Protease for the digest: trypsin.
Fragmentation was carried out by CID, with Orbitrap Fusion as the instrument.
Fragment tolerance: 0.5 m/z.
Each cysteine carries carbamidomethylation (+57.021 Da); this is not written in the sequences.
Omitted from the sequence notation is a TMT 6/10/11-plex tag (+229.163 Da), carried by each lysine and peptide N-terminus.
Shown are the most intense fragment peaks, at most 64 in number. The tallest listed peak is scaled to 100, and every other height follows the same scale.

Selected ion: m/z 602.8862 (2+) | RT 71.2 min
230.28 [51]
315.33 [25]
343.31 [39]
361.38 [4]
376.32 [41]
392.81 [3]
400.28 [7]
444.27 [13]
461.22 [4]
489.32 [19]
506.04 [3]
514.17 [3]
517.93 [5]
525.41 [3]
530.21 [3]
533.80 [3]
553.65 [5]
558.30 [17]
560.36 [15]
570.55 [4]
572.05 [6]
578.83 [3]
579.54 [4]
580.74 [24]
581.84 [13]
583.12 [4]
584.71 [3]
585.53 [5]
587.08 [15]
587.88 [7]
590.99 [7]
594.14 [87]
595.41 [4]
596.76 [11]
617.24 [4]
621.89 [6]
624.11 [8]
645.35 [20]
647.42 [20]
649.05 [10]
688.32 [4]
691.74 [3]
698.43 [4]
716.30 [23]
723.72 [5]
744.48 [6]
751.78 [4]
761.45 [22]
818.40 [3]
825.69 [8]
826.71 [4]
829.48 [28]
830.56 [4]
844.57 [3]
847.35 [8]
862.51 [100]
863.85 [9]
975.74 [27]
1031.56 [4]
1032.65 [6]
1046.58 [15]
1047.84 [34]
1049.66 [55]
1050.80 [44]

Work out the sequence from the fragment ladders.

Given a precursor m/z of 602.8862 and a charge of 2+, the neutral mass equals 1203.758 Da.

We read the y series from the C-terminus, starting from water plus a proton (19.018):
y1 376.32: +357.30 = K(+229.16)
y2 489.32: +113.00 = L/I
y3 560.36: +71.04 = A
y4 647.42: +87.06 = S
y5 761.45: +114.03 = N
y6 862.51: +101.06 = T
From: last y ion; to: whole peptide (MH+); difference: 342.26 = L/I with the terminal +229.16

The b ions, taken from the N-terminus, build up from a proton (1.007):
b1 343.31: +342.30 = L/I with the terminal +229.16
b2 444.27: +100.96 = T
b3 558.30: +114.03 = N
b4 645.35: +87.05 = S
b5 716.30: +70.95 = A
b6 829.48: +113.18 = L/I
Last b ion to whole peptide (MH+, less water): 357.27 = K(+229.16)

This spectrum was matched to ITNSALK, which has a computed mass of 1203.759 Da. The masses do not tell L from I, so that choice is not read from the ladders.

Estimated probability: 0.99
Annotated peaks: 315.33 -> a1 or y4-H2O++, 343.31 -> b1, 376.32 -> y1, 444.27 -> b2, 489.32 -> y2, 558.30 -> b3, 560.36 -> y3, 594.14 -> precursor-H2O++, 645.35 -> b4, 647.42 -> y4, 698.43 -> b5-H2O, 716.30 -> b5, 744.48 -> y5-NH3, 761.45 -> y5, 829.48 -> b6, 830.56 -> b6 isotope, 844.57 -> y6-H2O, 862.51 -> y6